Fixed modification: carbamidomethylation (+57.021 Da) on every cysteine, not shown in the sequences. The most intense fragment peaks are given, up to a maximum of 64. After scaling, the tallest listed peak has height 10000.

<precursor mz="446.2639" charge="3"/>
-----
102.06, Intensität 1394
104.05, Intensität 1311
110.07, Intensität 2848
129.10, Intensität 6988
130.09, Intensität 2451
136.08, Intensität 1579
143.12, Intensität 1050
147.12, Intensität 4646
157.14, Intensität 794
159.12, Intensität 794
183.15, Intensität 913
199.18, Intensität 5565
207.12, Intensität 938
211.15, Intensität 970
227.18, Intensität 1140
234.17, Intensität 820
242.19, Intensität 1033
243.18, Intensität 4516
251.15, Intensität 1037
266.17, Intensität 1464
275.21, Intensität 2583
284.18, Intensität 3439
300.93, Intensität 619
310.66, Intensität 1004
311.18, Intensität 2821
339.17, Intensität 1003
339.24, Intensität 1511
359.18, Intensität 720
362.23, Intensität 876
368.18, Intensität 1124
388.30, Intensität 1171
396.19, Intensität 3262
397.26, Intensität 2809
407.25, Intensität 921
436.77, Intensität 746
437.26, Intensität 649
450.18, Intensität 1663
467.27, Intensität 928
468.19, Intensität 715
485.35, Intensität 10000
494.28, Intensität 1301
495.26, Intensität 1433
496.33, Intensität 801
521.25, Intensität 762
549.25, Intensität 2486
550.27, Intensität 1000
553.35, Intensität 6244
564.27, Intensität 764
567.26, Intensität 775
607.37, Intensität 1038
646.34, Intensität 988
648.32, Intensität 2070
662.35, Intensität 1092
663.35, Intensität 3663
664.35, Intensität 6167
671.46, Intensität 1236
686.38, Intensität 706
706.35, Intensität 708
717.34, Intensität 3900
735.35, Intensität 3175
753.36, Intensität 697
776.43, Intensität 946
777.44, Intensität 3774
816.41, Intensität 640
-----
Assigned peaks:
- y4, 485.35
- y1-H2O, 129.10
- y1, 147.12
- y4 2+, 243.18
- b7-H2O, 735.35
- imm H, 110.07
- y2, 275.21
- b5-H2O, 549.25
- y1-NH3, 130.09
- b6-H2O, 648.32
- b4-H2O, 450.18
- int(PLK), 339.24
- a1, 102.06
- y6, 671.46
- y3, 388.30
- b7-H2O 2+, 368.18
- b5, 567.26
- b4, 468.19
- b7, 753.36
Peptide matches: {"ENSHVVSVPLKK": "99%"}
Modified residues: none
Formula: C59H101N17O18
Calculated monoisotopic mass: 1335.7510 Da
Matched intensity: 41%
Backbone bonds with an ion: 8 of 11
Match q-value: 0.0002
Measured neutral mass: 1335.770 Da
Stretches of unproven order: E1-H4

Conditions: Sample details: material: bacterial cells; medium: meat simulation medium; time: exponential growth phase. Peptides were generated by digestion with trypsin. Instrument = Q Exactive HF-X; fragmentation = HCD.